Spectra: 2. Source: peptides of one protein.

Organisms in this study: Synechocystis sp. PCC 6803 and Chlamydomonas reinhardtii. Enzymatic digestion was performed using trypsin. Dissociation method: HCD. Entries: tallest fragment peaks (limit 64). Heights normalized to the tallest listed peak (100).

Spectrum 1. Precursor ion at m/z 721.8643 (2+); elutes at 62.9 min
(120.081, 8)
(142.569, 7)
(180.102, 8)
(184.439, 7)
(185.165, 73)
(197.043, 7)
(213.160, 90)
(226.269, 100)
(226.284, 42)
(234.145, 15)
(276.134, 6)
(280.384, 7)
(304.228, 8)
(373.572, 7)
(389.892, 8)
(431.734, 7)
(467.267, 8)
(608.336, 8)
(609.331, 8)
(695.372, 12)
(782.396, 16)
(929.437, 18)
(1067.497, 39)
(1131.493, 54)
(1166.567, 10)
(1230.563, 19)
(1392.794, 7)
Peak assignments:
213.160,b2
185.165,a2
1131.493,y10
1067.497,y10-CH4SO
1230.563,y11
929.437,y8
782.396,y7
234.145,y2
695.372,y6
1166.567,y11-CH4SO
120.081,F immonium
608.336,y5
Ranked matches:
- VLVSDM(+15.99)SSNFISK [99%]

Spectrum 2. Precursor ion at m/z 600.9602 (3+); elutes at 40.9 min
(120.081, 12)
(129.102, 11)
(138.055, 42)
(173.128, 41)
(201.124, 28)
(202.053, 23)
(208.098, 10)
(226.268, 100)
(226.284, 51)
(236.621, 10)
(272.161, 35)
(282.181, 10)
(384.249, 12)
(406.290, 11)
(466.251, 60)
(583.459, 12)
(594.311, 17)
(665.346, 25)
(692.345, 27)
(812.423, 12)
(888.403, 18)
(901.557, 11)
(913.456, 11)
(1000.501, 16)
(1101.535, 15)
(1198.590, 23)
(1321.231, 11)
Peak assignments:
466.251,y4
173.128,a2
272.161,b3
201.124,b2
665.346,y6
1198.590,y11
888.403,b9
594.311,y5
1000.501,y9
1101.535,y10
120.081,F immonium
812.423,y7
913.456,y8
Ranked matches:
- TVAM(+15.99)PSPTSTFAQPHGR [95%]

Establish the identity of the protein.
Phosphoserine aminotransferase (CHLRE_07g331550v5, A8IH03, Chlamydomonas reinhardtii).

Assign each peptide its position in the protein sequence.
TVAMPSPTSTFAQPHGR (32-48), VLVSDMSSNFISK (210-222).

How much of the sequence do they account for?
30 of 405 amino acid residues (7%).